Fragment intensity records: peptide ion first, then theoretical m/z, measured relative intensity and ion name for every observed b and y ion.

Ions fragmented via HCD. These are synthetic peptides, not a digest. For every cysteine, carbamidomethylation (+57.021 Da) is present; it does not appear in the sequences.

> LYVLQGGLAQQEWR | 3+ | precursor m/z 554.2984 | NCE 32
175.1190   56 y(1) / 277.1547   83 b(2) / 361.1983   62 y(2) / 373.6826   1 y(5)(2+) / 376.2231   50 b(3)
409.2012   9 y(6)(2+) / 489.3072   12 b(4) / 490.2408   44 y(3) / 522.7647   3 y(9)(2+) / 586.7940   3 y(10)(2+)
618.2994   100 y(4) / 643.3360   3 y(11)(2+) / 692.8702   3 y(12)(2+) / 731.4086   42 b(7) / 746.3580   60 y(5)
817.3951   71 y(6) / 844.4927   5 b(8) / 915.5298   8 b(9) / 930.4792   4 y(7) / 987.5007   2 y(8)
1044.5221   19 y(9)

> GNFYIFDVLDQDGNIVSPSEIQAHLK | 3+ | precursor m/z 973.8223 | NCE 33
147.1128   6 y(1) / 172.0717   57 b(2) / 260.1969   11 y(2) / 319.1401   67 b(3) / 397.2558   22 y(3)
468.2929   19 y(4) / 482.2034   13 b(4) / 511.7851   17 y(9)(2+) / 555.3011   9 y(10)(2+) / 595.2875   8 b(5)
596.3515   20 y(5) / 709.4355   17 y(6) / 838.4781   6 y(7) / 925.5101   14 y(8) / 1022.5629   83 y(9)
1089.5555   4 y(20)(2+) / 1109.5950   100 y(10) / 1208.6633   66 y(11) / 1321.7474   12 y(12) / 1492.8118   8 y(14)
1607.8387   9 y(15) / 1735.8973   4 y(16) / 1850.9243   4 y(17)

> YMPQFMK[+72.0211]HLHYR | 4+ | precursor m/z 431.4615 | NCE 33
175.1190   64 y(1) / 238.1242   6 y(3)(2+) / 294.6663   10 y(4)(2+) / 295.1111   12 b(2) / 338.1823   57 y(2)
363.1957   37 y(5)(2+) / 463.2538   43 y(6)(2+) / 475.2412   100 y(3) / 476.9117   11 y(10)(3+) / 528.7740   22 y(7)(2+)
588.3253   68 y(4) / 602.3082   35 y(8)(2+) / 725.3842   74 y(5) / 925.5002   27 y(6) / 1056.5408   17 y(7)

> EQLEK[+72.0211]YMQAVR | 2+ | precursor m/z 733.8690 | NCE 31
175.1190   46 y(1) / 258.1085   50 b(2) / 274.1874   12 y(2) / 302.6654   1 y(5)(2+) / 345.2245   28 y(3)
371.1925   10 b(3) / 473.2831   26 y(4) / 484.2551   5 y(7)(2+) / 500.2351   4 b(4) / 548.7764   1 y(8)(2+)
604.3235   50 y(5) / 605.3184   13 y(9)(2+) / 646.8132   1 b(10)(2+) / 700.3512   2 b(5) / 767.3868   100 y(6)
863.4146   1 b(6) / 967.5030   62 y(7) / 994.4550   1 b(7) / 1096.5455   60 y(8) / 1193.5507   1 b(9)
1209.6296   40 y(9) / 1292.6191   1 b(10) / 1337.6882   1 y(10)

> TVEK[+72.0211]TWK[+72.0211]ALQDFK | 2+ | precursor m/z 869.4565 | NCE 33
147.1128   34 y(1) / 201.1234   57 b(2) / 294.1812   56 y(2) / 330.1660   54 b(3) / 409.2082   33 y(3)
530.2820   17 b(4) / 537.2667   38 y(4) / 554.2953   4 y(8)(2+) / 601.3268   3 b(9)(2+) / 604.8192   5 y(9)(2+)
631.3297   9 b(5) / 650.3508   66 y(5) / 721.3879   95 y(6) / 817.4091   5 b(6) / 921.5040   78 y(7)
1107.5834   77 y(8) / 1208.6310   100 y(9) / 1408.7471   25 y(10) / 1537.7897   28 y(11)